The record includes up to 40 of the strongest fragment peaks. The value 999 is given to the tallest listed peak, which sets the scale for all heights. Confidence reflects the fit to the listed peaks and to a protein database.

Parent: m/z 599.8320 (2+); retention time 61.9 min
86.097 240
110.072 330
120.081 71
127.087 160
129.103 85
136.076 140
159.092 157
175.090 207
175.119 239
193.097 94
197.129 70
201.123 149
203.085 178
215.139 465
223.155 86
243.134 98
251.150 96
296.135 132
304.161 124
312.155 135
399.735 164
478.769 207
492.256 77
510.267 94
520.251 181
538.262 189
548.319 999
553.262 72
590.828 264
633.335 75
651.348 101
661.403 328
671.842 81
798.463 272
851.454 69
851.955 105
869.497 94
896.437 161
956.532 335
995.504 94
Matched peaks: 175.119 = y1 | 548.319 = y4 | 661.403 = y5 | 798.463 = y6 | 399.735 = y6²⁺ | 869.497 = y7 | 956.532 = y8 | 478.769 = y8²⁺ | 243.134 = b2 | 538.262 = b5 | 651.348 = b6 | 312.155 = b3-H2O | 520.251 = b5-H2O | 633.335 = b6-H2O | 215.139 = a2 | 510.267 = a5 | 590.828 = p-H2O²⁺ | 201.123 = int(IS) | 223.155 = int(HI-CO) | 251.150 = int(HI) | 296.135 = int(SAH) | 86.097 = immonium L/I | 110.072 = immonium H | 136.076 = immonium Y
Rank 1: EISAHIPYLR
Confidence: very strong
Mods: none
Chemical formula: C55H87N15O15
Calculated mass: 1197.6506 Da
Share of listed intensity explained: 75%
Backbone bonds with an ion: 6 of 9
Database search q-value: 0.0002
Neutral mass: 1197.649 Da
Stretches of unproven order: E1-I2, P7-L9

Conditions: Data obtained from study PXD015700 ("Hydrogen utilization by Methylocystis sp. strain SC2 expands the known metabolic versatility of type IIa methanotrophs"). The specimen is from Methylocystis hydrogenophila. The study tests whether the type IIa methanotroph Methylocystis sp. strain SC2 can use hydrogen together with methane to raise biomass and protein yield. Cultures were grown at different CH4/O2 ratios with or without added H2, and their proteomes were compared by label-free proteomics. The sample: strain: SC2; material: cells. Digestion was done with trypsin. Instrument = Q Exactive.